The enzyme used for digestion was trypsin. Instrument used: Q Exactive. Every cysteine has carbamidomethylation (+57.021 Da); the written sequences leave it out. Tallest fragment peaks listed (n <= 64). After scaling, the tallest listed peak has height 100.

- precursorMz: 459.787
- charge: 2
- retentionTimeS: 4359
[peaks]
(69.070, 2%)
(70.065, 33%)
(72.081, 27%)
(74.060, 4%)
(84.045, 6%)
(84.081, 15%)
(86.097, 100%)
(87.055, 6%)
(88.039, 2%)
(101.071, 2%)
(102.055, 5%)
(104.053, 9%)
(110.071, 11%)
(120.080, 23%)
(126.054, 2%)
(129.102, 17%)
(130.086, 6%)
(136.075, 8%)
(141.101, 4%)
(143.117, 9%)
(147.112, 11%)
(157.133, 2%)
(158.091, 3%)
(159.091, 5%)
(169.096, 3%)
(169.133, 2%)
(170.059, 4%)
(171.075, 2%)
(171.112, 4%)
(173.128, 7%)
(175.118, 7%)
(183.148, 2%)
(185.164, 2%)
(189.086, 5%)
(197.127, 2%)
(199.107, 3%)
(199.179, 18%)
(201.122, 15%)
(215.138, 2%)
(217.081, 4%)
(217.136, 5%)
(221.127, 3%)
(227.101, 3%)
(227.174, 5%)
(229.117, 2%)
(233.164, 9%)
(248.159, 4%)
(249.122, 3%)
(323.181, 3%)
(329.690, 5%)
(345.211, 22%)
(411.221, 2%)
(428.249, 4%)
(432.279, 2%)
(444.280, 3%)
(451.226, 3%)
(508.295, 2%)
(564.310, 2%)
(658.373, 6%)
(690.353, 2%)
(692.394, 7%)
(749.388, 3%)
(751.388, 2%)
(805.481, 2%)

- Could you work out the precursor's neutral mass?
  917.559 Da, which is the difference m/z − 1.00728 multiplied by 2.

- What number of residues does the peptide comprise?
  8 residues in total.

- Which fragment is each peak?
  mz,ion
147.112,y1 +K
248.159,y2 +T
345.211,y3 +P
444.280,y4 +V
692.394,y6 +TF
805.481,y7 +L
227.174,b2 +IL
129.102,y1-H2O
130.086,y1-NH3
199.179,a2
169.133,int(VP-CO)
171.112,int(PT-CO)
197.127,int(VP)
199.107,int(PT)
215.138,int(LT)
221.127,int(TF-CO)
249.122,int(TF)
70.065,imm. P
72.081,imm. V
74.060,imm. T
84.081,imm. K-NH3
86.097,imm. L/I
120.080,imm. F

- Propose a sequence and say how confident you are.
  ILTFVPTK (99%)